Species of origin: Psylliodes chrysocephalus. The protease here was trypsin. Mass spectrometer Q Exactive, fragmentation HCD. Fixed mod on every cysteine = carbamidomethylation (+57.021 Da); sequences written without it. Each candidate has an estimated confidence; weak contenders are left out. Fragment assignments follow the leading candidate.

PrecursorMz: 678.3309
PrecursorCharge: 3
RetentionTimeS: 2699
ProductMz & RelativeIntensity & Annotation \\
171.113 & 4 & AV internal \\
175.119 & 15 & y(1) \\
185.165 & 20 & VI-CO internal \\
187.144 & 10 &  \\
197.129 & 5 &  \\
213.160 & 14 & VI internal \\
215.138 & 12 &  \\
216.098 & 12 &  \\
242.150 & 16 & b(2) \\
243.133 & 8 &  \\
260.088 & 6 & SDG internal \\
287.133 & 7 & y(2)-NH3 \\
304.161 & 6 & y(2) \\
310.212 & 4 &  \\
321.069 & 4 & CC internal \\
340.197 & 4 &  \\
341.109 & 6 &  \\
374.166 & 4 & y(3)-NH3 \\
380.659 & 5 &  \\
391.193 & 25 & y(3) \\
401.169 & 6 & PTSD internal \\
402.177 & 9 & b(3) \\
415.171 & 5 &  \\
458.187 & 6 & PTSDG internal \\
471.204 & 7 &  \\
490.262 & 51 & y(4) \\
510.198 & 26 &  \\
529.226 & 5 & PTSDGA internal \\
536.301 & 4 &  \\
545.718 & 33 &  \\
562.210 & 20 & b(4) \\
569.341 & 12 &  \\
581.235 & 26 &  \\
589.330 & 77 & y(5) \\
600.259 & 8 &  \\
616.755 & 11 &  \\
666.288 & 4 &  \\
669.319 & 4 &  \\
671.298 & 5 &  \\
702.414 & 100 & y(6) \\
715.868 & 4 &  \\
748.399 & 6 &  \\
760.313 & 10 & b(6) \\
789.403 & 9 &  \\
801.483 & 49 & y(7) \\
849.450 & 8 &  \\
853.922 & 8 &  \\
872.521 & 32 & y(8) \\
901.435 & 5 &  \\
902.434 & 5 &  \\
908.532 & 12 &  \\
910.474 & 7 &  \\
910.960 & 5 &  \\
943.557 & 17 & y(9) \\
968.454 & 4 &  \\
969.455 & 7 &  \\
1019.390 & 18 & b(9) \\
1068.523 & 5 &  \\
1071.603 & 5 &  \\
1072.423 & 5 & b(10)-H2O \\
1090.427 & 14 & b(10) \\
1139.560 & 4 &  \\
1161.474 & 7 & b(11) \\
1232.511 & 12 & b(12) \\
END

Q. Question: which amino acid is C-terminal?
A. The residue is arginine (R).

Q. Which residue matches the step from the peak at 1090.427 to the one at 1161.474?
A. Subtraction gives 71.047, which matches the residue mass of alanine (A) (71.037).

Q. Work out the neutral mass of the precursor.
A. It comes to 2031.971 Da, via (m/z − 1.00728) × 3.

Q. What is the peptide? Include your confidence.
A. {"LQCCPTSDGAAAVIVVSER": 0.99}